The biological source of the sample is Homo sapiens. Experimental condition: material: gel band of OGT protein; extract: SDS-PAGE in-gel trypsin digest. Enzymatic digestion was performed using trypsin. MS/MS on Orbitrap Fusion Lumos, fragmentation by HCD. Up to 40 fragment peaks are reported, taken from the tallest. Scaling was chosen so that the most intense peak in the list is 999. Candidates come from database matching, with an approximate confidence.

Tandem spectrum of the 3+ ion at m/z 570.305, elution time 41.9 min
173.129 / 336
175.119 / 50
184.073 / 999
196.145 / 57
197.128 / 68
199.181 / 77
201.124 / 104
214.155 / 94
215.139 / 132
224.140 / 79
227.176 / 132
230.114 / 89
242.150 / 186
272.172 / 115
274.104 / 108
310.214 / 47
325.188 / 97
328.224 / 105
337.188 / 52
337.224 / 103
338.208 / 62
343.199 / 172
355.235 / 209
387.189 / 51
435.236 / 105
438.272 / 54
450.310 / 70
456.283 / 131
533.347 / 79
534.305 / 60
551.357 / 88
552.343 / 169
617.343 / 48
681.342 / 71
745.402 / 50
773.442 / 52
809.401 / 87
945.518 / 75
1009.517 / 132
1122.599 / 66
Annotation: 175.119 (y1 +R); 272.172 (y2 +P); 435.236 (y3 +Y); 534.305 (y4 +V); 681.342 (y5 +M[+15.9949]); 809.401 (y6 +Q); 1009.517 (y8 +SL); 1122.599 (y9 +I); 201.124 (b2 +SL); 617.343 (y5-CH4SO); 745.402 (y6-CH4SO); 945.518 (y8-CH4SO); 173.129 (a2); 274.104 (internal-SDA); 387.189 (internal-LSDA)
Top candidate: SLSDALISLQM[+15.9949]VYPR [very strong, 99%]
Formula: C75H125N19O24S | Monoisotopic mass: 1707.8866 Da | Intensity explained: 30% | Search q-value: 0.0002 | Protein's organism: Homo sapiens | Observed mass: 1707.893 Da